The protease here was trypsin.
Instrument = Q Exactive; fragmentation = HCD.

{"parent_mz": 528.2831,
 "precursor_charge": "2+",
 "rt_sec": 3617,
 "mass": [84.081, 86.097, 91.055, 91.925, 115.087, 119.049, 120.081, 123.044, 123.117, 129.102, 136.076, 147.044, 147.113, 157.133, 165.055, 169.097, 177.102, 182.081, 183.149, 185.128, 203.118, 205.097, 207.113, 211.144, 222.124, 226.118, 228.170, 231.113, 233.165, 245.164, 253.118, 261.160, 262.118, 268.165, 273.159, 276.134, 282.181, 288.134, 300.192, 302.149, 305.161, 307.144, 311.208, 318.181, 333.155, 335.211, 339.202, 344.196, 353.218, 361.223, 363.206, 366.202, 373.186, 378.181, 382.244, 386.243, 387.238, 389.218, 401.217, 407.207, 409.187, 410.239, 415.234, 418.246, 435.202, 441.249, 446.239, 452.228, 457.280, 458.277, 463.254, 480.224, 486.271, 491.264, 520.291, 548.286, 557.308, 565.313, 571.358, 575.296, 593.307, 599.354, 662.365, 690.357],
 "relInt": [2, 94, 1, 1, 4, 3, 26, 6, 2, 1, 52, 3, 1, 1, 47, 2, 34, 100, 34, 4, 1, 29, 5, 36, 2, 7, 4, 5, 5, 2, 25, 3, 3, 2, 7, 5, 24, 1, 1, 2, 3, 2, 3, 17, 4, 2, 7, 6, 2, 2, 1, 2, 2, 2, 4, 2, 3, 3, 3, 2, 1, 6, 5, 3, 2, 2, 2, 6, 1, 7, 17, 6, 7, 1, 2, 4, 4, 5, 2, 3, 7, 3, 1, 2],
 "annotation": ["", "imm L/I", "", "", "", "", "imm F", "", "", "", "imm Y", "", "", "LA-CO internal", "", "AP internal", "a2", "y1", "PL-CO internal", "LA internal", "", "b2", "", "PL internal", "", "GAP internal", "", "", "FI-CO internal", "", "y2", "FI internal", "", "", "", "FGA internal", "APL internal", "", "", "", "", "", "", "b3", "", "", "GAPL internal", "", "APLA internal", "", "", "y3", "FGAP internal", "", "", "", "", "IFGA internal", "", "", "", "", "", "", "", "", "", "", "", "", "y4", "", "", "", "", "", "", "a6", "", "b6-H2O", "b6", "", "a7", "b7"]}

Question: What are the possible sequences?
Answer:
* GFIFGAPLAY, 0.99

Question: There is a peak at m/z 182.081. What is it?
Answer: m/z 182.081 is identified as y1, representing the last residue (Y), charge 1+.